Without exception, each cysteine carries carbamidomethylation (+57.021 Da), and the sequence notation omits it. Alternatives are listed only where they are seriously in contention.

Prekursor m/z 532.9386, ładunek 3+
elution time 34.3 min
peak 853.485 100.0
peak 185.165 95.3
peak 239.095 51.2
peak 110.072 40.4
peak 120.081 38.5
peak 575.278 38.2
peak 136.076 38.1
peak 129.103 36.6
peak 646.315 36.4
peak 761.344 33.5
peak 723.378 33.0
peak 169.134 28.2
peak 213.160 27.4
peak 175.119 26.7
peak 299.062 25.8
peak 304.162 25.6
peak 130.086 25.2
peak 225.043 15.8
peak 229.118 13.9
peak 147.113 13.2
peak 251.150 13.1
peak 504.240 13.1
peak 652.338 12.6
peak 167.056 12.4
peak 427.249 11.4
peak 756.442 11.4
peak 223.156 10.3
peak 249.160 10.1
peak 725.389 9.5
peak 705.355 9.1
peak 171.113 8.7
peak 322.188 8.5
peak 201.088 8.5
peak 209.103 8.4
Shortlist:
1) AHLTATGALDAAAEER, 99%
Modified residues: none
Precursor mass error: +2.3 ppm
Matched intensity: 31%
Bond coverage: 10 of 15
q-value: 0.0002
Neutral mass: 1595.794 Da
Peak assignments: {"y1": 175.12, "y2": 304.16, "y4": 504.24, "y5": 575.28, "y6": 646.32, "y7": 761.34, "b2": 209.10, "b3": 322.19, "b7": 652.34, "b8": 723.38, "imm(H)": 110.07}

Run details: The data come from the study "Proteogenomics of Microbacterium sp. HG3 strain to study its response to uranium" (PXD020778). The origin of the sample is Microbacterium sp. For digestion, trypsin was used. Mass spectrometer: Q Exactive HF.